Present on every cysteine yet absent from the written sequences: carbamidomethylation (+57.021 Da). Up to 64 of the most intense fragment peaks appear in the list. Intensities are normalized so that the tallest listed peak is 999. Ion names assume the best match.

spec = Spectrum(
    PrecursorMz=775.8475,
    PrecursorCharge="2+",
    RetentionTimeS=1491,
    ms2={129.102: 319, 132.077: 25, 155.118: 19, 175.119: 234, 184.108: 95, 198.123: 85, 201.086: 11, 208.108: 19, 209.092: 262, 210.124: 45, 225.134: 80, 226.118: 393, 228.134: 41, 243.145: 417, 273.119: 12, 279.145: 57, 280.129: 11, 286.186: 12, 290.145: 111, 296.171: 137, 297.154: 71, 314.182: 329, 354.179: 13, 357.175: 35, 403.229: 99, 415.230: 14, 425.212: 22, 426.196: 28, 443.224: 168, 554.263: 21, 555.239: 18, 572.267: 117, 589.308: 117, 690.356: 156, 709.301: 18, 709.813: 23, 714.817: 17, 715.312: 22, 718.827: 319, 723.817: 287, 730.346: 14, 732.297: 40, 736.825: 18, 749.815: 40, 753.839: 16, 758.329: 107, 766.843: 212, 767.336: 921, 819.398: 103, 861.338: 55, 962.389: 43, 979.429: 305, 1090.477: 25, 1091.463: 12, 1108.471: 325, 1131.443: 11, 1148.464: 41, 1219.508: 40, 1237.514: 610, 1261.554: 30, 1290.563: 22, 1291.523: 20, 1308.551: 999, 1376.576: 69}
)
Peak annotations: 175.12 y1, 201.09 internal AE, 225.13 b2-18, 226.12 b2-17, 243.15 b2, 273.12 y2-17, 286.19 a3, 290.15 y2, 296.17 b3-18, 297.15 b3-17, 314.18 b3, 403.23 y3, 415.23 a4, 425.21 b4-18, 426.20 b4-17, 443.22 b4, 555.24 b5-17, 572.27 b5, 589.31 y4, 690.36 y5, 718.83 y11^2, 732.30 b6, 766.84 prec-18^2, 767.34 prec-17^2, 819.40 y6, 861.34 b7, 962.39 b8, 979.43 y7, 1108.47 y8, 1131.44 b9-17, 1148.46 b9, 1219.51 y9-18, 1237.51 y9, 1261.55 b10, 1291.52 y10-17, 1308.55 y10, 1376.58 b11
First choice: NKAEECETWIDR
Posterior probability: 0.99
Modifications: only the fixed ones | Theoretical neutral mass: 1549.6831 Da | Explained intensity: 80% | Backbone bonds with an ion: 11 of 11 | Precursor neutral mass: 1549.680 Da | Residues whose order the peaks leave open: none

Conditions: Fragmentation method: HCD. The sample consists of synthetic peptides.